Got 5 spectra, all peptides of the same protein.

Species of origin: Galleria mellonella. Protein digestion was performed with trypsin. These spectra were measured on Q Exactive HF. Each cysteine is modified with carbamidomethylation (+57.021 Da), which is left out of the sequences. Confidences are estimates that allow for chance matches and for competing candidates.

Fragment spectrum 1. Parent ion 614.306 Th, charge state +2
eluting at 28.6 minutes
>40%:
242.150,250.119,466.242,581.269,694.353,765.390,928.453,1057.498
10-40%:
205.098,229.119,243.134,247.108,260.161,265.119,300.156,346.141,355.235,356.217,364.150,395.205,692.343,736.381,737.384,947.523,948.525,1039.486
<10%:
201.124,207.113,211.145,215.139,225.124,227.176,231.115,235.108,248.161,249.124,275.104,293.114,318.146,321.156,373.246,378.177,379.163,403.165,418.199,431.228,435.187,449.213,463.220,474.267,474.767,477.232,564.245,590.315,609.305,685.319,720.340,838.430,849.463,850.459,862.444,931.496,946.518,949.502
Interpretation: AVEYAIDAGYR, probability 99%
Assigned peaks: 201.124: internal VE-CO, 207.113: internal YA-CO, 229.119: internal VE, 235.108: internal YA, 265.119: internal EY-CO, 275.104: internal EY-H2O, 293.114: internal EY, 300.156: b3, 321.156: y2-NH3, 346.141: internal EYA-H2O, 364.150: internal EYA, 378.177: y3-NH3, 395.205: y3, 449.213: y4-NH3, 463.220: b4, 466.242: y4, 477.232: internal EYAI, 564.245: y5-NH3, 581.269: y5, 694.353: y6, 765.390: y7, 928.453: y8, 1039.486: y9-H2O, 1057.498: y9

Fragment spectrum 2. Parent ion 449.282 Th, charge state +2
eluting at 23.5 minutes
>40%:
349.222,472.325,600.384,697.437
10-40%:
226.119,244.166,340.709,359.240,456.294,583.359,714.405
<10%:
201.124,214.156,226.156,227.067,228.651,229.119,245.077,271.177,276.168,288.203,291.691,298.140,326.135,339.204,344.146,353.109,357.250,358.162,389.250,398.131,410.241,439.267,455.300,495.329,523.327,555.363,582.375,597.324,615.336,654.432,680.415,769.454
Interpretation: TVPQIALR, probability 99%
Assigned peaks: 201.124: b2, 226.119: internal PQ, 271.177: y2-NH3, 288.203: y2, 339.204: internal PQI, 340.709: y6-NH3^2, 349.222: y6^2, 359.240: y3, 410.241: internal PQIA, 455.300: y4-NH3, 472.325: y4, 523.327: internal PQIAL, 583.359: y5-NH3, 600.384: y5, 680.415: y6-NH3, 697.437: y6
Likely co-fragmented peptide: EDVVPALR, 2+, precursor 449.76. Ions: 245.077: b2, 344.146: b3, 456.294: y4, 555.363: y5, 654.432: y6, 769.454: y7

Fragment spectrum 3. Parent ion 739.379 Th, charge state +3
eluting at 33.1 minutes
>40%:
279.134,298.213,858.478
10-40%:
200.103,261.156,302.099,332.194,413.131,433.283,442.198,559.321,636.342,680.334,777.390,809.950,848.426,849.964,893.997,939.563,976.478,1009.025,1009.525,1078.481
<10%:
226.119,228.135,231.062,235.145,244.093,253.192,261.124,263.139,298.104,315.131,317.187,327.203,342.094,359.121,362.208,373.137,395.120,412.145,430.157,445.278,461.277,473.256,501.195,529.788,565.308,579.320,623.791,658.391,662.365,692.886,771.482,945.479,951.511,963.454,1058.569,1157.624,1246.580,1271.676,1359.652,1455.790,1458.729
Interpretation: AQDDAPPPRVDDPALVNIANK, probability 90%
Assigned peaks: 200.103: b2, 261.156: y2, 298.104: b3-NH3, 302.099: internal DDA, 315.131: b3, 327.203: internal LVN, 332.194: y3, 359.121: internal QDD, 412.145: b4-H2O, 413.131: b4-NH3, 430.157: b4, 445.278: y4, 501.195: b5, 559.321: y5, 565.308: internal PPRVD, 658.391: y6, 662.365: internal PPPRVD, 680.334: internal PPRVDD, 809.950: y15^2, 849.964: y16-NH3^2, 858.478: y16^2, 893.997: y17^2, 939.563: y9, 951.511: y18^2, 1009.025: y19^2, 1009.525: y19^2 iso1

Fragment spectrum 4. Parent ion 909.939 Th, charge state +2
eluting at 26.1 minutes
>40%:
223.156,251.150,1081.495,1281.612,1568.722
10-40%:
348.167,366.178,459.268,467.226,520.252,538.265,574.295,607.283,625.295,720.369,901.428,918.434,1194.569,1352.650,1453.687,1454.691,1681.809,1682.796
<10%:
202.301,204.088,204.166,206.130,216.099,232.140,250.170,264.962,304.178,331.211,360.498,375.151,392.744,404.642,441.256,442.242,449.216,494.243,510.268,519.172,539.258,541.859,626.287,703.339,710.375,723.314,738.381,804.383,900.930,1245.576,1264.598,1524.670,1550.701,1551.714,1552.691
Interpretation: HIDTASIYNTEDQVGR, probability 99%
Assigned peaks: 216.099: internal NT, 223.156: a2, 232.140: y2, 251.150: b2, 331.211: y3, 348.167: b3-H2O, 366.178: b3, 375.151: internal DTAS, 441.256: y4-H2O, 442.242: y4-NH3, 449.216: b4-H2O, 459.268: y4, 467.226: b4, 510.268: a5, 520.252: b5-H2O, 538.265: b5, 574.295: y5, 607.283: b6-H2O, 625.295: b6, 703.339: y6, 720.369: b7-H2O, 738.381: b7, 804.383: y7, 900.930: prec-H2O^2, 901.428: prec-H2O^2 iso1, 918.434: y8, 1081.495: y9, 1194.569: y10, 1245.576: b11, 1264.598: y11-NH3, 1281.612: y11, 1352.650: y12, 1453.687: y13, 1454.691: y13 iso1, 1550.701: y14-H2O, 1551.714: y14-H2O iso1, 1568.722: y14, 1681.809: y15

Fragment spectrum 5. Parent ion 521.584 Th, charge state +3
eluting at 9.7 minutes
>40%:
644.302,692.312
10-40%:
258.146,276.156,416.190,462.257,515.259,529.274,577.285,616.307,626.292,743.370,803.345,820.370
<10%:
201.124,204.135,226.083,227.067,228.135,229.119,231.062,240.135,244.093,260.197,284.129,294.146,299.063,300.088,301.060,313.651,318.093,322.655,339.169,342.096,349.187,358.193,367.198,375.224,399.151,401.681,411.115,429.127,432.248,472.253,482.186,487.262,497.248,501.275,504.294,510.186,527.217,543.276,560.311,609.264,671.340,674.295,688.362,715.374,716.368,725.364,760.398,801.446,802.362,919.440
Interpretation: DGSRVEVQDDSVEK, probability 99%
Assigned peaks: 201.124: internal VE-CO, 228.135: internal VQ, 229.119: internal VE, 231.062: internal DD, 244.093: internal QD, 258.146: y2-H2O, 276.156: y2, 313.651: b6-H2O^2, 318.093: internal DDS, 322.655: b6^2, 375.224: y3, 401.681: y7-H2O^2, 416.190: b4, 462.257: y4, 472.253: internal SRVE, 487.262: a5, 497.248: b5-H2O, 515.259: b5, 577.285: y5, 616.307: a6, 626.292: b6-H2O, 644.302: b6, 674.295: y6-H2O, 692.312: y6, 715.374: a7, 725.364: b7-H2O, 743.370: b7, 802.362: y7-H2O, 803.345: y7-NH3, 820.370: y7, 919.440: y8

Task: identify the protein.
Aldo-keto reductase AKR2E4-like (LOC113514035, A0ABM3N0R4).

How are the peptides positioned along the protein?
DGSRVEVQDDSVEK (50-63), AVEYAIDAGYR (64-74), HIDTASIYNTEDQVGR (75-90), AQDDAPPPRVDDPALVNIANK (241-261), TVPQIALR (265-272).

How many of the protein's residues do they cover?
The protein has 338 residues and they cover 70 of them (21%).